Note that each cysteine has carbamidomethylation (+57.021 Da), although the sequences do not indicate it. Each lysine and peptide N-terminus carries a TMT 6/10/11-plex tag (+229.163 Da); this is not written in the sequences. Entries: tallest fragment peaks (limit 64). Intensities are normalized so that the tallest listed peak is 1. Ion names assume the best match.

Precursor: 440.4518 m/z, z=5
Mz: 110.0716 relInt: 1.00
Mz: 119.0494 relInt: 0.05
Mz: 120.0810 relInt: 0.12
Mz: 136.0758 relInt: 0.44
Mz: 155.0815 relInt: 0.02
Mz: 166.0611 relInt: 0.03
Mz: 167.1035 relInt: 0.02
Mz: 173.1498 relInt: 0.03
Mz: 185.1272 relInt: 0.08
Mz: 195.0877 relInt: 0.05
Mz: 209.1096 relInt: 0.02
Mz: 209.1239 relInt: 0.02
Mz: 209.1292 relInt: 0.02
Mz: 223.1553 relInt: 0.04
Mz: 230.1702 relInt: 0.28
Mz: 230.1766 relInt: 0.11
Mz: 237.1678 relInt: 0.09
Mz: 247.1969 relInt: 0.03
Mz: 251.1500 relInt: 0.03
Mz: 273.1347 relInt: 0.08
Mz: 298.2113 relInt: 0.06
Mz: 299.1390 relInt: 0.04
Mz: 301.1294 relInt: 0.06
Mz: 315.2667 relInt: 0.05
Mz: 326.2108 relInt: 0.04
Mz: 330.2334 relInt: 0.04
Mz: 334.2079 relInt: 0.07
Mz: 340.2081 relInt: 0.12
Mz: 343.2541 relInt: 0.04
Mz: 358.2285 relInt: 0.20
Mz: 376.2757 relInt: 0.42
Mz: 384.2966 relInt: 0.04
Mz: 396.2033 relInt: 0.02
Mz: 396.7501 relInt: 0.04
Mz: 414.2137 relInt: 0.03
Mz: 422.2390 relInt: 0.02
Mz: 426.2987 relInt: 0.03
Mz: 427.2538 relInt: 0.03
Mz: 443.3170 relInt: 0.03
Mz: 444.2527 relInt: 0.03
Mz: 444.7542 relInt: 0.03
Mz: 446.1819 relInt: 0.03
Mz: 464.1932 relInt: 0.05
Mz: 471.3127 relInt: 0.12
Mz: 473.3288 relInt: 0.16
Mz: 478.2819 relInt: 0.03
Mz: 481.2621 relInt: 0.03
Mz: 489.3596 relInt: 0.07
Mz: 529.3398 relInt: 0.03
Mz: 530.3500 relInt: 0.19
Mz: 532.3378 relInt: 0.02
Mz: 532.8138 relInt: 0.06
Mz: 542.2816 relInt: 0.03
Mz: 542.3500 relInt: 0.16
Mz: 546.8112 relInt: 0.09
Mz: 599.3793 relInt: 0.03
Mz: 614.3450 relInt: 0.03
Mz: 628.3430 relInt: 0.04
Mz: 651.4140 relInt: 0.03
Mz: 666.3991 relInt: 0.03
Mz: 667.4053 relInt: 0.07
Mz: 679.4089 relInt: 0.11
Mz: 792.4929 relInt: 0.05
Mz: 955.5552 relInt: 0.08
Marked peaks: y1 +K at 376.2757 | y2 +P at 473.3288 | y2++ at 237.1678 | y3 +G at 530.3500 | y4 +H at 667.4053 | y4++ at 334.2079 | y13+++ at 614.3450 | b1 +Q at 358.2285 | b2 +L at 471.3127 | b3 +A at 542.3500 | b4 +H at 679.4089 | b4++ at 340.2081 | b5 +I at 792.4929 | b5++ at 396.7501 | b6 +Y at 955.5552 | b6++ at 478.2819 | b7++ +H at 546.8112 | b8++ +Y at 628.3430 | a1 at 330.2334 | a2 at 443.3170 | a4 at 651.4140 | internal-GP at 155.0815 | internal-LA at 185.1272 | internal-HG at 195.0877 | internal-HI-CO at 223.1553 | internal-HI at 251.1500 | internal-YH-CO at 273.1347 | internal-YH at 301.1294 | internal-HIY at 414.2137 | internal-YHY at 464.1932 | Imm-H at 110.0716 | Imm-Y at 136.0758 | cleaved tag at 230.1702
Sequence: QLAHIYHYYIHGPK (99%)
Mods: only the fixed ones
Formula: C100[13C]8H158N24[15N]2O23
Monoisotopic mass: 2197.2202 Da
Error: +1.1 ppm
Intensity explained: 78%
Bond coverage: 12 of 13
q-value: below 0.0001
Protein match: Structural maintenance of chromosomes flexible hinge domain-containing protein 1 (SMCHD1, A6NHR9)
Protein positions: 345-358
Order not shown by the fragments: Y9-I10

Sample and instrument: Sample origin: Homo sapiens. Sample conditions: run type: fraction series; material: cells; fraction: 7. The protease used was trypsin. How were the spectra acquired? On Q Exactive HF, using HCD.